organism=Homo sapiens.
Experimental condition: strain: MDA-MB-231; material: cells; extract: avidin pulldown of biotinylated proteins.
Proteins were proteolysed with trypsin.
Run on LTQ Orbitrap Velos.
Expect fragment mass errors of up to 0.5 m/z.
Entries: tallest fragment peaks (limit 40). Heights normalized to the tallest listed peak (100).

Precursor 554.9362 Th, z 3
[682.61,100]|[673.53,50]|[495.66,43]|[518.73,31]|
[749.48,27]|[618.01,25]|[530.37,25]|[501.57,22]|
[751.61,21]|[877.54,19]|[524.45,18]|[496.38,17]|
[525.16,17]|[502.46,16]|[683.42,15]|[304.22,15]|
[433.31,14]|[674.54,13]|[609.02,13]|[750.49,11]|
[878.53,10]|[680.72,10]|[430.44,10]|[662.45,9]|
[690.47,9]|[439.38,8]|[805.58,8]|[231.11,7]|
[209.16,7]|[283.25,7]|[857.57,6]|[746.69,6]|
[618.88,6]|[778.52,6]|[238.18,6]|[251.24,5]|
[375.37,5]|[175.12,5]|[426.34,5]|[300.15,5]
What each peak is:
* 175.12 = y1
* 304.22 = y2
* 433.31 = y3
* 662.45 = y5
* 749.48 = y6
* 375.37 = y6^2
* 877.54 = y7
* 439.38 = y7^2
* 495.66 = y8^2
* 618.01 = y10^2
* 682.61 = y11^2
* 746.69 = y12^2
* 300.15 = b2
* 501.57 = b8^2
* 680.72 = b11^2
* 430.44 = y7-H2O^2
* 609.02 = y10-H2O^2
* 283.25 = b2-NH3
* 530.37 = a4
* 673.53 = y11-H2O^2 or b5
* 750.49 = y6+i
* 878.53 = y7+i
Interpretation: (+57.02)-NKEEDLQSTKEER (prob. 80%); or NK(+57.02)EEDLQSTKEER (prob. 10%)
Protein match: Endoplasmic reticulum lectin 1 (ERLEC1, Q96DZ1)